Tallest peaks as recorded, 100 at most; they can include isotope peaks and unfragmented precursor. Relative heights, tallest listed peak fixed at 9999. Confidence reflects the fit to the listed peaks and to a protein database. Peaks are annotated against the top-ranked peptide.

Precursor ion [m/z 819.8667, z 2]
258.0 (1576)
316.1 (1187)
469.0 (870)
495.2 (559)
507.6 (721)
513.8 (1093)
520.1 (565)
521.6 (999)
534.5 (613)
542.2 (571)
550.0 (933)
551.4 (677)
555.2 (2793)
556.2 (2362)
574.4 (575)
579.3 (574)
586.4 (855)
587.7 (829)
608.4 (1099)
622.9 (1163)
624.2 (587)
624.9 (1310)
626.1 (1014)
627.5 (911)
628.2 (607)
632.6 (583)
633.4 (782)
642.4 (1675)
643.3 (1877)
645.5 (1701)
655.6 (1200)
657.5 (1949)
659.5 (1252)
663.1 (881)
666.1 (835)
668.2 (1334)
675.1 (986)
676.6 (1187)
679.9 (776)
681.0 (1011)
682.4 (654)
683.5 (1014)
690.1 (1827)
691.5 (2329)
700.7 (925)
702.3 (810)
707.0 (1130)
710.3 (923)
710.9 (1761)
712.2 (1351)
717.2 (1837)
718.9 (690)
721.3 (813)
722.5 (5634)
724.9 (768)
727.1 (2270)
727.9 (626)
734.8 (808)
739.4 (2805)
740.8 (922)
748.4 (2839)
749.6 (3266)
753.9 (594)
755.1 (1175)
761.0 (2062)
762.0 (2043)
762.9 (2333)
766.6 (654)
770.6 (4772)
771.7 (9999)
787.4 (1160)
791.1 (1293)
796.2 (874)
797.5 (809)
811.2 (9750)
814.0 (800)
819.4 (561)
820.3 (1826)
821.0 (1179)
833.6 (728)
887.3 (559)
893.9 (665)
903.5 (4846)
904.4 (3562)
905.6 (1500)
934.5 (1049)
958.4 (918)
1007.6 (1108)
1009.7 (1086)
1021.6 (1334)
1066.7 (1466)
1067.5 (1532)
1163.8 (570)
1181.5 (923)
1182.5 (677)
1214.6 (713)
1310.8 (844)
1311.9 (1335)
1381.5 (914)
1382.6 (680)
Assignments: 586.4: y5, 643.3: y6, 903.5: y8, 1181.5: y10, 1381.5: y12, 691.5: y12²⁺, 258.0: b2, 682.4: y12-H2O²⁺, 555.2: b5-H2O, 811.2: parent-H2O²⁺, 904.4: y8 iso1, 1182.5: y10 iso1, 1382.6: y12 iso1
Putative IDs: {"QEAEDYPYGPVENK": "99%"}
PTMs: none
Elemental formula: C72H103N17O27
Precursor mass error: -1.3 ppm
Taxon: Homo sapiens
Measured neutral mass: 1637.719 Da
Specificity: one end was not made by the enzyme
Order taken from the database: Q1-E2, A3-E4, D5-Y6, P7-Y8, P10-K14

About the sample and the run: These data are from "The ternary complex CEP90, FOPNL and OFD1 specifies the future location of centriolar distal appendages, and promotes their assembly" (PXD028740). The sample material stems from Homo sapiens. Experimental condition: strain: HEK293 Flp-In T-REx; material: centrosome-nucleus complexes; extract: streptavidin pull-down (BioID). The protease used was trypsin. MS instrument: Orbitrap Fusion | fragmentation: CID. Fragment m/z values are accurate only to about 0.5.